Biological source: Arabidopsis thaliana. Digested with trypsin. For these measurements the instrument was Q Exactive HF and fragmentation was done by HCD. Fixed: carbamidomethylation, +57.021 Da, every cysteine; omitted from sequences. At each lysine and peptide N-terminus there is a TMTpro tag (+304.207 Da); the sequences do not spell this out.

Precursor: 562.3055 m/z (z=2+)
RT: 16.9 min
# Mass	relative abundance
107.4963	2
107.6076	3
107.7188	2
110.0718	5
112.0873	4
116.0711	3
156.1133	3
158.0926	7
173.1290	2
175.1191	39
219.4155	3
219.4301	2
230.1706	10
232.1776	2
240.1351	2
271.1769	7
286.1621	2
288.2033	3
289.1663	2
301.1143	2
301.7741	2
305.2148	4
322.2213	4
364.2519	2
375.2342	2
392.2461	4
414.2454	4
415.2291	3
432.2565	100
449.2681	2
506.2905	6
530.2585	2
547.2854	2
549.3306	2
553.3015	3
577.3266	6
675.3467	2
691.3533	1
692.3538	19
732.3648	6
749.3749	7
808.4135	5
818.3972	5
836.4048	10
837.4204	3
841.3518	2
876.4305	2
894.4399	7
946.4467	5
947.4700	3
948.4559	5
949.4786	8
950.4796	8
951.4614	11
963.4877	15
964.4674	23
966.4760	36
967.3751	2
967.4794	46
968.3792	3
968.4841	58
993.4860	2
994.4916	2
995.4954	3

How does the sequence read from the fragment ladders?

Precursor m/z 562.3055 at 2+ works out to 1122.596 Da neutral mass.

From a start of water plus a proton (19.018), the y ions read from the C-terminal end:
y1 175.1191: +156.1013 = R
y2 288.2033: +113.0842 = L/I
y3 375.2342: +87.0309 = S
y4 432.2565: +57.0223 = G
y5 547.2854: +115.0289 = possibly D
y(n) 675.3467: +128.0613 = a gap that could be Q, or A + G
y(n) 732.3648: +57.0181 = G
MH+ minus the last y ion: 391.24 = S with the terminal +304.21

The b ions, taken from the N-terminus, build up from a proton (1.007):
b1 392.2461: +391.2388 = S with the terminal +304.21
b2 449.2681: +57.0220 = G
b3 506.2905: +57.0224 = G
b4 577.3266: +71.0361 = A
b5 692.3538: +115.0272 = possibly D
b6 749.3749: +57.0211 = G
b7 836.4048: +87.0299 = S
How far from the last b ion to MH+ minus water? 269.19 = a gap that could be L/I + R

The steps fix SGGA[115.0272 Da]GSLR, where a mass stands for residues that they leave open. Mass does not tell L from I, so L stands for either.

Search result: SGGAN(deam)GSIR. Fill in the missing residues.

- N(deam): calculated 115.027, observed 115.0272
The peptide's calculated mass is 1122.595 Da.

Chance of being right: 99%
Matched peaks: 112.0873 immonium R-NH3, 158.0926 y1-NH3, 175.1191 y1, 271.1769 y2-NH3, 288.2033 y2, 301.1143 internal GGAN(deam), 305.2148 whole tag, 364.2519 a1, 375.2342 y3, 392.2461 b1, 414.2454 y4-H2O, 415.2291 y4-NH3, 432.2565 y4, 449.2681 b2, 506.2905 b3, 530.2585 y5-NH3, 547.2854 y5, 549.3306 a4, 553.3015 parent-H2O++, 577.3266 b4, 675.3467 y7, 692.3538 b5, 732.3648 y8, 749.3749 b6, 808.4135 a7, 818.3972 b7-H2O, 836.4048 b7